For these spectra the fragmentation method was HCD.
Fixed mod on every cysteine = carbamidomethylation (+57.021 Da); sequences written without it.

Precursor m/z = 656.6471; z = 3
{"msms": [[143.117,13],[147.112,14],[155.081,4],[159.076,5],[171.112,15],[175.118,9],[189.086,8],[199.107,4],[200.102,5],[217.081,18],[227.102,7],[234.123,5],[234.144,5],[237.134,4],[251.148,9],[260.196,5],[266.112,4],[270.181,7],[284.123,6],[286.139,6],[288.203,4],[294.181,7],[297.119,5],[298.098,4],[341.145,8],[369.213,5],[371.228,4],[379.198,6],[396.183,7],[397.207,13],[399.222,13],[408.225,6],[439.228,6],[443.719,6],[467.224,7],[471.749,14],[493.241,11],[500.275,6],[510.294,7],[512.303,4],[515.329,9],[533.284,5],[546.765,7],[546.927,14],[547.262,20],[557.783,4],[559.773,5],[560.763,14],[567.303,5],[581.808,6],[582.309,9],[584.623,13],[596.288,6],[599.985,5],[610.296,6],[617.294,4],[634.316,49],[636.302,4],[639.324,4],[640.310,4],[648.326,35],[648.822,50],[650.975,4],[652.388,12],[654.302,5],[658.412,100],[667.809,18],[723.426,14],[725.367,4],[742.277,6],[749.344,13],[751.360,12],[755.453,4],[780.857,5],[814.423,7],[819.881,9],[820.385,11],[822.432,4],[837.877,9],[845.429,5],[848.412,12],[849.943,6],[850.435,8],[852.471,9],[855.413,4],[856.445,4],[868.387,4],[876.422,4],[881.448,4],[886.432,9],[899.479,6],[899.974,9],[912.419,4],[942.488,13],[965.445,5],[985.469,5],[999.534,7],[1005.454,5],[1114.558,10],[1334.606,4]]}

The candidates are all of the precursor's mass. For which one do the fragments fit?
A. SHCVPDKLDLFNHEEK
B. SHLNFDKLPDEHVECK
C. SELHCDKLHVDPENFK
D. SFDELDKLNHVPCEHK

C, peptide SELHCDKLHVDPENFK. Matches (b and y ions) = 1 for A, 2 for B, 20 for C and 1 for D.

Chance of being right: 99%
Assigned peaks: 147.11 y1+ | 189.09 a2+ | 217.08 b2+ | 294.18 y2+ | 341.15 int PEN | 408.23 y3+ | 439.23 a4+ | 467.22 b4+ | 493.24 y8++ | 546.93 y13+++ | 547.26 y13+++ isotope | 560.76 b9++ | 584.62 y14+++ | 610.30 b10++ | 617.29 y5-NH3+ | 634.32 y5+ | 650.98 precursor-NH3+++ | 667.81 b11++ | 742.28 b6+ | 749.34 y6+ | 751.36 y12++ | 780.86 b13++ | 819.88 y13++ | 820.39 y13++ isotope | 837.88 b14++ | 848.41 y7+ | 876.42 y14++ | 965.45 b8-H2O+ | 985.47 y8+ | 1334.61 b11+